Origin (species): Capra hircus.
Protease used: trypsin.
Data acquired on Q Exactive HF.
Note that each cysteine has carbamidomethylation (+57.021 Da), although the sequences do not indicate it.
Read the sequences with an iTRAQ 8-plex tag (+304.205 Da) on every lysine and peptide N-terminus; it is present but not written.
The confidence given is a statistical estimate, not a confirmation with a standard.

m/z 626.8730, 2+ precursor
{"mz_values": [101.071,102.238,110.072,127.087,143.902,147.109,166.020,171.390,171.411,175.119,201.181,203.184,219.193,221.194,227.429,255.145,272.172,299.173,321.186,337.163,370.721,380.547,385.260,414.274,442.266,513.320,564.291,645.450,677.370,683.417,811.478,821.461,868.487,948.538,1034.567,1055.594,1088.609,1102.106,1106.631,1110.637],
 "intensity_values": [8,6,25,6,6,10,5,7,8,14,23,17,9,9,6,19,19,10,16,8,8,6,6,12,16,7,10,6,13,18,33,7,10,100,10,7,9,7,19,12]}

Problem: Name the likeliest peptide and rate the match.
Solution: HQAVQLPR
Estimated confidence: 0.99
Lower-ranked matches: n/a

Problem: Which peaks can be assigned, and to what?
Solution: 101.071 = Imm-Q, 110.072 = Imm-H, 175.119 = y(1), 255.145 = y(2)-17, 272.172 = y(2), 299.173 = internal-QAV, 370.721 = b(4)^2+, 385.260 = y(3), 414.274 = a(1), 442.266 = b(1), 513.320 = y(4), 683.417 = y(6), 811.478 = y(7), 868.487 = b(5)

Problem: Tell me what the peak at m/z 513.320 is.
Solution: At m/z 513.320 the ion is y(4), which denotes the last 4 residues (QLPR), charge 1+.

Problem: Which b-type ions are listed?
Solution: b1, b4 and b5.

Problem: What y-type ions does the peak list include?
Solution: y1, y2, y3, y4, y6 and y7.

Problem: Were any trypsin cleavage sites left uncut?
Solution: Zero missed sites.